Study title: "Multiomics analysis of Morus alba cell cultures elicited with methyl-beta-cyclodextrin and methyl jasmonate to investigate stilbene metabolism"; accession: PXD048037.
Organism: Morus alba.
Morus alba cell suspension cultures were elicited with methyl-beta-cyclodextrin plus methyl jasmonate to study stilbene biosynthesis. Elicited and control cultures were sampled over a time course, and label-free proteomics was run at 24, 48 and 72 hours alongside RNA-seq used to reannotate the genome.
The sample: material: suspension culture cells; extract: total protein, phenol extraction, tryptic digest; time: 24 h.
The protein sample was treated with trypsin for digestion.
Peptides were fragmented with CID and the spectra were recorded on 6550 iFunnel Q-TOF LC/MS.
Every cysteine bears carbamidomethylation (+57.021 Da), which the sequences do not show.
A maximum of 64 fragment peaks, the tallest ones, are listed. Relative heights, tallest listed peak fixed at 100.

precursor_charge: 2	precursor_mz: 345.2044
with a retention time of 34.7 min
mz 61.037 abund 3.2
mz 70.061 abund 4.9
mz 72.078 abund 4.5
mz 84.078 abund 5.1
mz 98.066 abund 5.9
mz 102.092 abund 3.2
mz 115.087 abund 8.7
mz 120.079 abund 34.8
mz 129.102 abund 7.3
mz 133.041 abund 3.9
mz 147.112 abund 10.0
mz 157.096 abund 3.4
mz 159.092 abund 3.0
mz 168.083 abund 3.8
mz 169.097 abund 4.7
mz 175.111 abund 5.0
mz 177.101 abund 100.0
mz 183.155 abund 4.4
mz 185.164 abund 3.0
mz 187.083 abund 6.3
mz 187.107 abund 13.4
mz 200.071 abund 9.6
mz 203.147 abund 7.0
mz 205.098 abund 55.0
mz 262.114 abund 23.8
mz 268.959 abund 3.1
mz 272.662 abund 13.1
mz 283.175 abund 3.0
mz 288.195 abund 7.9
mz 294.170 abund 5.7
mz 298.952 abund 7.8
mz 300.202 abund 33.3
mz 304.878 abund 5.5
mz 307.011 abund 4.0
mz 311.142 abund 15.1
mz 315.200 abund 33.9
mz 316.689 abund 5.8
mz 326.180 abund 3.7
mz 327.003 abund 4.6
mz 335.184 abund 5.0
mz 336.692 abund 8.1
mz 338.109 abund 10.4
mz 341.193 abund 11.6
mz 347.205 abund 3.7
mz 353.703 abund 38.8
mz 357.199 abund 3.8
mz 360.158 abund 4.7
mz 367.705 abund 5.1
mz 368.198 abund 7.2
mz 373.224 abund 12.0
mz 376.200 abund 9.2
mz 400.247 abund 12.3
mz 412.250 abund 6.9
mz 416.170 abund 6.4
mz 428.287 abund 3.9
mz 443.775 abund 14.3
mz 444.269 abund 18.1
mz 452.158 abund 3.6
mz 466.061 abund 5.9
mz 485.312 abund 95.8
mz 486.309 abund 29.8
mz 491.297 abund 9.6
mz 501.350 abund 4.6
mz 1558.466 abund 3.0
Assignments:
147.112  y1
315.200  y3
428.287  y4
485.312  y5
316.689  y6(2+)
205.098  b2
262.114  b3
129.102  y1-H2O
187.083  b2-H2O
357.199  b4-H2O
177.101  a2
336.692  precursor-NH3(2+)
169.097  int(PA)
120.079  imm. F
Ranked matches:
  GFGLPAK | 95%
PTMs: none | Mass error: +5.0 ppm | Cleavages seen: 5 of 6 | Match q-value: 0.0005 | Protein match: ER membrane protein complex subunit 7 beta-sandwich domain-containing protein (L484_008511, W9RLJ8) | Residues: 52-58